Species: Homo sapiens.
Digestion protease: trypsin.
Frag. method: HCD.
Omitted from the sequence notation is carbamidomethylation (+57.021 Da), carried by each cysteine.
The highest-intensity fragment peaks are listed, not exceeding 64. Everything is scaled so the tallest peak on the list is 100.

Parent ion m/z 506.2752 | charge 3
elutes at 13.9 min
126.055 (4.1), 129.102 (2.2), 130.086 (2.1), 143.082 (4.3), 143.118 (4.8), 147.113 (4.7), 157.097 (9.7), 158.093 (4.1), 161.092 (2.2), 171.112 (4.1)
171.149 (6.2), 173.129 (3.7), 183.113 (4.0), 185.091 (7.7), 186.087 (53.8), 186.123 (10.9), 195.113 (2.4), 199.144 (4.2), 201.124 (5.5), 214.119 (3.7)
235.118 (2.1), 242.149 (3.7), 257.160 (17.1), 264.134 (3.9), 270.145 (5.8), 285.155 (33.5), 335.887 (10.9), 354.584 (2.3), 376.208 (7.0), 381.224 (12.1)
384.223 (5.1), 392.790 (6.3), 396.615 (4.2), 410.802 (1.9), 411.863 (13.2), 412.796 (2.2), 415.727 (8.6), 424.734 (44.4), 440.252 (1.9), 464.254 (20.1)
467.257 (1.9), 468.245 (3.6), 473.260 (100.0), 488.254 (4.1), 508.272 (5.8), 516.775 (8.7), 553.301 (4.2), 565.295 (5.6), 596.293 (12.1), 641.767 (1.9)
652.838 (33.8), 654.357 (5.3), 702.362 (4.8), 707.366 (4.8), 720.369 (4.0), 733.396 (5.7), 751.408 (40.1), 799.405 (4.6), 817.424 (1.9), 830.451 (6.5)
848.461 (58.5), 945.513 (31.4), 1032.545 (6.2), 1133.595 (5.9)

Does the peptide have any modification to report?
Affirmative: carbamylation on the N-terminus.

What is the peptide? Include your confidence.
#1 [Carbamyl]-AAVVTSPPPTTAPHK	confident, 99%

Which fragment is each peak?
147.113 y1
381.224 y3
654.357 y6
751.408 y7
376.208 y7^2
848.461 y8
424.734 y8^2
945.513 y9
473.260 y9^2
1032.545 y10
516.775 y10^2
1133.595 y11
186.087 b2
285.155 b3
384.223 b4
129.102 y1-H2O
130.086 y1-NH3
733.396 y7-H2O
830.451 y8-H2O
415.727 y8-H2O^2
464.254 y9-H2O^2
467.257 b5-H2O
158.093 a2
257.160 a3
143.118 internal AV-CO
157.097 internal SP-CO
171.112 internal AV
171.149 internal VV-CO
173.129 internal VT-CO
183.113 internal VT-H2O
185.091 internal SP
195.113 internal PP
199.144 internal VV
201.124 internal VT
235.118 internal PH
270.145 internal TAP
468.245 internal PPTTA
565.295 internal PPPTTA